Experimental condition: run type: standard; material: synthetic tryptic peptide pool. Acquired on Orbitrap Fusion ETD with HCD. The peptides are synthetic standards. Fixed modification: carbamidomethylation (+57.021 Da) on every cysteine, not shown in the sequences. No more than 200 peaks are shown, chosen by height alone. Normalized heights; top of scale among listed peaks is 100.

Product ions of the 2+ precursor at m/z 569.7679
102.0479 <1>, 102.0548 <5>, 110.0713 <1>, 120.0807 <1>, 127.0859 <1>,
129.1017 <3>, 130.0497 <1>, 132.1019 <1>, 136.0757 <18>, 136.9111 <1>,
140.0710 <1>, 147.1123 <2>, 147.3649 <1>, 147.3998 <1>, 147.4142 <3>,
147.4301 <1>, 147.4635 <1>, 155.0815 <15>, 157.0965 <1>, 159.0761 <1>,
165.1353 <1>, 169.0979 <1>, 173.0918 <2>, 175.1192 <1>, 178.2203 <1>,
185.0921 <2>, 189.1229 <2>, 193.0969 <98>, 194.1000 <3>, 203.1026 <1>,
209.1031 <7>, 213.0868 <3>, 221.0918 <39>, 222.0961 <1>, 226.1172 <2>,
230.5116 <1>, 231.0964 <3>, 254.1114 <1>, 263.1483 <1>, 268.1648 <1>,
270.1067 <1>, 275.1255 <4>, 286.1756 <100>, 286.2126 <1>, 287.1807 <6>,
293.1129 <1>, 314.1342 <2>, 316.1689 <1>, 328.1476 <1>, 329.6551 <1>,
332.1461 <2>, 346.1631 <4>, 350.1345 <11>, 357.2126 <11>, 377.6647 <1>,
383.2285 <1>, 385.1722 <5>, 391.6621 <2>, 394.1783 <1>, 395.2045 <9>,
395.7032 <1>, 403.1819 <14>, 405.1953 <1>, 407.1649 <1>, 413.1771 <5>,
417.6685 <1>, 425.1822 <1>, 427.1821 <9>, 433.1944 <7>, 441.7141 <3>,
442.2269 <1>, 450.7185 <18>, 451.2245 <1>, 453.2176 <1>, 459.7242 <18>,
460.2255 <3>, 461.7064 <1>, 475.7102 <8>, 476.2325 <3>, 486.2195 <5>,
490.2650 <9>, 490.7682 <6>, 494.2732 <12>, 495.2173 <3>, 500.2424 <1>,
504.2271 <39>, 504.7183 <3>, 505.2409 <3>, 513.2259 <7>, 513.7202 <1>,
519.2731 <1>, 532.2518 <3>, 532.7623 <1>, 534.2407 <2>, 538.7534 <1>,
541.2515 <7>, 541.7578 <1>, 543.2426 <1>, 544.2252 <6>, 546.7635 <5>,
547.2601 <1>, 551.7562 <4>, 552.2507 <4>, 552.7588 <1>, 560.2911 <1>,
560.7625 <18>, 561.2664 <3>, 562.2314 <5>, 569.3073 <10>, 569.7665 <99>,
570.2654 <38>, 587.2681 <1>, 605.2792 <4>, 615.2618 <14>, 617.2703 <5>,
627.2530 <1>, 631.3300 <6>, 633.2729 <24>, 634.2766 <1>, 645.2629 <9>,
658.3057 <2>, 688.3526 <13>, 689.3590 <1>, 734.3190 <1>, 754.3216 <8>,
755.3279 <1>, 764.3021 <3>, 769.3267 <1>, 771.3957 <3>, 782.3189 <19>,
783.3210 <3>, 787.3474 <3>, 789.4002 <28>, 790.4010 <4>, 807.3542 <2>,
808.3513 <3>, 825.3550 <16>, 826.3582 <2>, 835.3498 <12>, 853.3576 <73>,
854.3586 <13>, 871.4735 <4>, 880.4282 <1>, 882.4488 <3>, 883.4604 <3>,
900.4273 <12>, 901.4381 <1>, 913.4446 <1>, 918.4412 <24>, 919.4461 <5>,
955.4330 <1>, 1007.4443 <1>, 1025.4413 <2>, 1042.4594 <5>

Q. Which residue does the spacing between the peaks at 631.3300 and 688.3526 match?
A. The gap amounts to 57.0226; the matching residue is glycine (G) at residue mass 57.0215.

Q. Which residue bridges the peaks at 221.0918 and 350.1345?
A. The spacing comes out at 129.0427. That corresponds to glutamate (E), residue mass 129.0426.

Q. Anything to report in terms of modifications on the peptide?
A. None to report.

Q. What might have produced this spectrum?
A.
1) GYETGHHAPGL [near certain]

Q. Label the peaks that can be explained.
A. 102.0548 -> imm. E, 110.0713 -> imm. H, 127.0859 -> int(PG-CO), 132.1019 -> y1, 136.0757 -> imm. Y, 155.0815 -> int(PG), 159.0761 -> int(TG), 169.0979 -> int(AP), 189.1229 -> y2, 193.0969 -> a2, 194.1000 -> a2 13C, 203.1026 -> int(ET-CO), 209.1031 -> int(HA), 213.0868 -> int(ET-H2O), 221.0918 -> b2, 222.0961 -> b2 13C, 226.1172 -> int(APG), 231.0964 -> int(ET), 268.1648 -> y3-H2O, 275.1255 -> int(HH), 286.1756 -> y3, 287.1807 -> y3 13C, 293.1129 -> int(YE), 316.1689 -> y6²⁺, 332.1461 -> int(GHH), 346.1631 -> int(HHA), 350.1345 -> b3, 357.2126 -> y4, 391.6621 -> b7²⁺, 395.2045 -> y8²⁺, 395.7032 -> y8²⁺ 13C, 403.1819 -> int(GHHA), 425.1822 -> int(ETGH), 427.1821 -> b8²⁺, 433.1944 -> int(TGHH), 450.7185 -> y9-H2O²⁺, 451.2245 -> y9-H2O²⁺ 13C, 459.7242 -> y9²⁺, 460.2255 -> y9²⁺ 13C, 475.7102 -> b9²⁺, 494.2732 -> y5, 495.2173 -> b10-H2O²⁺, 532.2518 -> y10-H2O²⁺, 532.7623 -> y10-H2O²⁺ 13C, 541.2515 -> y10²⁺, 541.7578 -> y10²⁺ 13C, 560.7625 -> precursor-H2O²⁺, 561.2664 -> precursor-H2O²⁺ 13C, 569.7665 -> precursor²⁺, 570.2654 -> precursor²⁺ 13C, 617.2703 -> a6, 627.2530 -> b6-H2O, 631.3300 -> y6, 645.2629 -> b6, 688.3526 -> y7, 689.3590 -> y7 13C, 754.3216 -> a7, 755.3279 -> a7 13C, 764.3021 -> b7-H2O, 771.3957 -> y8-H2O, 782.3189 -> b7, 783.3210 -> b7 13C, 789.4002 -> y8, 790.4010 -> y8 13C, 825.3550 -> a8, 826.3582 -> a8 13C, 835.3498 -> b8-H2O, 853.3576 -> b8, 854.3586 -> b8 13C, 900.4273 -> y9-H2O, 901.4381 -> y9-H2O 13C, 918.4412 -> y9, 919.4461 -> y9 13C

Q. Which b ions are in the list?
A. b2, b3, b6, b7, b8 and b9.

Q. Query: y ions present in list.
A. y1, y2, y3, y4, y5, y6, y7, y8, y9 and y10.